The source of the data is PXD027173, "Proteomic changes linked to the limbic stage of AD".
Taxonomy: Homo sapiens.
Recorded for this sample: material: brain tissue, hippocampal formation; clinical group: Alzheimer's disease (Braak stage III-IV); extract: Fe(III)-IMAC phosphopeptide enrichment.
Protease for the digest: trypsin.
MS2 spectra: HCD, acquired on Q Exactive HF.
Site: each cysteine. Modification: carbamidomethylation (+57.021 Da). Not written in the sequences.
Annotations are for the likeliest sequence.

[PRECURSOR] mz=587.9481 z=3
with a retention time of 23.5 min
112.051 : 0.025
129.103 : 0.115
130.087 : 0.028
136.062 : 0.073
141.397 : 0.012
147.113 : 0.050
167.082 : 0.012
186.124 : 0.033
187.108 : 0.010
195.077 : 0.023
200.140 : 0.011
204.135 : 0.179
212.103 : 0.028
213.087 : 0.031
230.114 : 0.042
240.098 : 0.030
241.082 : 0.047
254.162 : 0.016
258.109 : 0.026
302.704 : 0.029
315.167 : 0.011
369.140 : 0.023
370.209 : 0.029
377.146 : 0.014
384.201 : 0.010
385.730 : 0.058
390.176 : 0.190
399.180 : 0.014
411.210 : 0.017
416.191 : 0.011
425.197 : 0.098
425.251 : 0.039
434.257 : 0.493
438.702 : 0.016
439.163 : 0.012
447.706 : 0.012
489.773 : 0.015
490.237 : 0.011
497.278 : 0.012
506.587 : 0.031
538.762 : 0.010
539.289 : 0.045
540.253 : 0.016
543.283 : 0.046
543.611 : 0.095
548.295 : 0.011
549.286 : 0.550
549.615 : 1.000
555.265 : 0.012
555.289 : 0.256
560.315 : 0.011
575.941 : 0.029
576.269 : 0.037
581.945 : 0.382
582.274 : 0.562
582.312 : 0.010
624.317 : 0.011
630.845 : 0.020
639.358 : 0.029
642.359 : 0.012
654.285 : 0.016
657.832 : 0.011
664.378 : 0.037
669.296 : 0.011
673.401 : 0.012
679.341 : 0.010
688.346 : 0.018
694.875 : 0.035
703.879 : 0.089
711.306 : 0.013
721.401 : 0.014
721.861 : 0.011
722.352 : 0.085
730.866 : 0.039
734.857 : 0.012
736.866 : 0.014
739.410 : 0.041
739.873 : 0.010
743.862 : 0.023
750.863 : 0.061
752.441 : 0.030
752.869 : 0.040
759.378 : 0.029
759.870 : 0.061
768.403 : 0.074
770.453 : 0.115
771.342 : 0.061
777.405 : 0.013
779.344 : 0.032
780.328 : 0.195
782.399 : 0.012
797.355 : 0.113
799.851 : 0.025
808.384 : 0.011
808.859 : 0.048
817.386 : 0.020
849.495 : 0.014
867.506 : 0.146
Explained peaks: 147.113: y1 | 204.135: y2 | 560.315: y5 | 673.401: y6 | 770.453: y7 | 385.730: y7^2 | 867.506: y8 | 434.257: y8^2 | 624.317: y11^2 | 688.346: y12^2 | 752.869: y13^2 | 817.386: y14^2 | 258.109: b2 | 129.103: y1-H2O | 130.087: y1-NH3 | 186.124: y2-H2O | 187.108: y2-NH3 | 315.167: y3-H2O | 752.441: y7-H2O | 849.495: y8-H2O | 425.251: y8-H2O^2 | 497.278: y10-H3PO4^2 | 639.358: y12-H3PO4^2 | 679.341: y12-H2O^2 | 703.879: y13-H3PO4^2 | 743.862: y13-H2O^2 | 768.403: y14-H3PO4^2 | 808.384: y14-H2O^2 | 240.098: b2-H2O | 241.082: b2-NH3 | 369.140: b3-H2O | 654.285: b5-NH3 | 711.306: b6-NH3 | 797.355: b7-H3PO4 | 399.180: b7-H3PO4^2 | 439.163: b7-H2O^2 | 447.706: b8-H3PO4^2 | 730.866: b13-H3PO4^2 | 771.342: b13-NH3^2 | 759.378: b14-H3PO4^2 | 799.851: b14-NH3^2 | 230.114: a2 | 555.289: parent-H3PO4^3 | 581.945: parent-H2O^3 | 582.274: parent-NH3^3 | 664.378: int PPLRAE
Shortlist:
1) QEEQRGS[+79.9663]PPLRAEGK	99%
PTMs: phosphorylation on S7
Theoretical neutral mass: 1760.8207 Da
Protein match: Ganglioside-induced differentiation-associated protein 1 (GDAP1, Q8TB36)
Protein positions: 5-19
Protein's organism: Homo sapiens
Order not fixed by the main ion series: R5-S7, R11-E13